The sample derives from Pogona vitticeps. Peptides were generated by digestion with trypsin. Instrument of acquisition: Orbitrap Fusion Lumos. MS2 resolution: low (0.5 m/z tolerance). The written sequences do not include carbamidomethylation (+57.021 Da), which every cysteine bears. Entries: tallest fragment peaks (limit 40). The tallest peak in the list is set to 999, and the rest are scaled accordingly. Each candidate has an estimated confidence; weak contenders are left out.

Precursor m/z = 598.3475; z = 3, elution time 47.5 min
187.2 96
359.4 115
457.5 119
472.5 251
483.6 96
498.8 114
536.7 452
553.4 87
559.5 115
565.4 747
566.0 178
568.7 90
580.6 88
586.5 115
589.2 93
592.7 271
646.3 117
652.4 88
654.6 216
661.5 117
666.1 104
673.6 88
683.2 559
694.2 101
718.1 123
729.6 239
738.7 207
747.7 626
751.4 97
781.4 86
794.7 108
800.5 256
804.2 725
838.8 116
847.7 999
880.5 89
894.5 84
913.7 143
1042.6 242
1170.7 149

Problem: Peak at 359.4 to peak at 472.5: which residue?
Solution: They sit 113.1 apart, and that matches leucine or isoleucine (L/I) (residue mass 113.1).

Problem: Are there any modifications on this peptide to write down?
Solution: No, nothing to report.

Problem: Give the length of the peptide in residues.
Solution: The peptide has 16 residues.

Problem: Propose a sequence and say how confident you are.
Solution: VSLEGHKEIAEKLLAR
P(correct): 0.99
Other contenders: n/a

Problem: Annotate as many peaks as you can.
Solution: 187.2: b2, 359.4: y3, 457.5: y8++, 472.5: y4, 498.8: y13+++, 536.7: y14+++, 565.4: y15+++, 592.7: parent-H2O+++, 652.4: b12-H2O++, 654.6: y11++, 661.5: b12++, 683.2: y12++, 718.1: b13++, 729.6: y6, 738.7: y13-H2O++, 747.7: y13++, 751.4: b7, 800.5: y7, 804.2: y14++, 847.7: y15++, 880.5: b8, 913.7: y8, 1042.6: y9, 1170.7: y10

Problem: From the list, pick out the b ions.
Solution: b2, b7, b8, b12 and b13.